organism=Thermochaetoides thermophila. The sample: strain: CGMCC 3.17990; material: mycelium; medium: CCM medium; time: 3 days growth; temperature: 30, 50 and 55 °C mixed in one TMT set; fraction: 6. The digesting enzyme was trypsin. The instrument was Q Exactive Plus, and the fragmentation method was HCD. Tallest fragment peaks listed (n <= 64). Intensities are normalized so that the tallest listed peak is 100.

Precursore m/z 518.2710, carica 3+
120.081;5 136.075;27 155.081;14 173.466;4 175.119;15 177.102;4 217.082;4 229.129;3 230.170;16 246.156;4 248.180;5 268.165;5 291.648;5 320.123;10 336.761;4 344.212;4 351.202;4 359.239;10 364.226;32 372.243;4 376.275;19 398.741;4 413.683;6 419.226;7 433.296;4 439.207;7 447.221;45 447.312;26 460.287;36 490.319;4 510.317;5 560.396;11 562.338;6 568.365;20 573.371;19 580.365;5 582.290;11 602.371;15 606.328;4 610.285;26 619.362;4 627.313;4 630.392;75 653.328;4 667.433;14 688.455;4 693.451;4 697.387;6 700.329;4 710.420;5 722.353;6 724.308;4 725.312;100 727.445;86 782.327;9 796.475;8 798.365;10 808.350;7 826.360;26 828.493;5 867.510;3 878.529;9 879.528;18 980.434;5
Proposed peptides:
1. (tmt)-GC(cam)YDTPGLTIAR (near certain, 99%)
Modifications: a TMT 6/10/11-plex tag on the N-terminus and carbamidomethylation on C2; Chemical formula: C64[13C]4H110N17[15N]O21S; Precursor error: -0.4 ppm; Intensity explained: 68%; Bond coverage: 10 of 11; Neutral mass: 1551.791 Da
Fragment matches: 725.312: b4; 727.445: y7; 630.392: y6; 447.221: b2; 460.287: y4; 364.226: y7^2; 136.075: Y immonium; 826.360: b5; 610.285: b3; 573.371: y5; 230.170: intact tag; 175.119: y1; 155.081: int(PG); 582.290: a3; 798.365: a5; 359.239: y3; 808.350: b5-H2O; 419.226: a2; 268.165: int(PGL); 980.434: b7; 828.493: y8; 710.420: y7-NH3; 246.156: y2; 217.082: int(DT); 229.129: y2-NH3
Apparently also in the isolation window: (tmt)-AAPVVEAQIAK(tmt), charge 3, m/z 518.99; its peaks: 372.243: b2; 376.275: y1; 447.312: y2; 560.396: y3; 568.365: b4; 667.433: b5; 688.455: y4; 796.475: b6; 867.510: b7